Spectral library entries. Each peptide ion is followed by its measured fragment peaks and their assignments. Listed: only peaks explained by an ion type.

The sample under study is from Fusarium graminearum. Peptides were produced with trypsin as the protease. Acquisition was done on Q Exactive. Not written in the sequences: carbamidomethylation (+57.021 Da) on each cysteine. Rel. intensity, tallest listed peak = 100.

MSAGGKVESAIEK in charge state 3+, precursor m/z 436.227
129.103=100.00 y1-H2O
104.054=70.95 imm M
147.113=47.97 y1
130.087=32.54 y1-NH3
258.145=21.86 y2-H2O
191.085=20.70 a2
588.318=19.73 y12++
775.420=19.21 y7
509.284=16.48 y10++
676.354=16.10 y6
276.157=14.44 y2
102.056=12.81 imm E
544.803=12.19 y11++
547.310=8.71 y5
219.081=8.69 b2
500.280=7.34 y10-H2O++
216.099=6.84 internal SAG
389.241=6.46 y3
1017.560=4.39 y10
201.070=4.32 b2-H2O
342.216=4.24 internal GGKV
480.773=4.17 y9++
452.261=3.67 y8++
Estimated confidence: 0.99

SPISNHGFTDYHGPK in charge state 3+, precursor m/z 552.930
120.081=100.00 imm F
157.098=71.80 a2
301.188=59.79 y3
1021.476=55.63 y9
737.354=47.51 y13++ iso1
680.811=44.09 y12++ iso1
736.853=41.41 y13++
129.103=39.59 y1-H2O
680.310=38.49 y12++
185.092=34.88 b2
817.389=34.24 y7
601.310=29.05 y5
580.276=28.46 y10++ iso1
438.249=25.52 y4
244.166=25.15 y2
579.773=25.11 y10++
147.113=23.95 y1
964.463=22.58 y8
136.076=22.40 imm Y
671.799=19.12 y12-NH3++
130.087=17.29 y1-NH3
716.337=13.35 y6
727.844=13.05 y13-H2O++
226.156=11.35 y2-H2O
339.141=10.33 internal SNH
298.177=8.63 b3
321.131=8.41 internal SNH-H2O
523.924=7.94 y14+++
452.224=7.37 internal ISNH
283.176=7.34 y3-H2O
570.769=7.32 y10-H2O++
636.794=7.19 y11++
1003.469=6.45 y9-H2O
396.164=6.24 internal SNHG
Estimated confidence: 0.99

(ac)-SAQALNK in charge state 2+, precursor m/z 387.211
86.097=100.00 imm L/I
129.103=74.66 y1-H2O
183.077=61.47 b2-H2O
261.157=55.37 y2
445.279=53.32 y4
60.045=43.04 imm S
147.113=41.63 y1
102.056=39.77 a1
84.082=28.88 imm K-NH3
556.310=28.25 y5-NH3
130.051=27.32 b1
374.242=24.44 y3
84.045=21.62 imm Q-NH3
101.072=20.64 imm Q
130.087=19.86 y1-NH3
244.129=18.29 y2-NH3
271.142=15.78 internal AQA
87.056=12.51 imm N
329.147=11.85 b3
644.377=8.42 y6
314.178=8.20 y6-NH3++
201.087=8.12 b2
573.337=7.95 y5
243.148=7.52 y2-H2O
299.171=6.81 internal ALN
313.187=6.21 internal QAL
311.136=5.34 b3-H2O
Estimated confidence: 0.99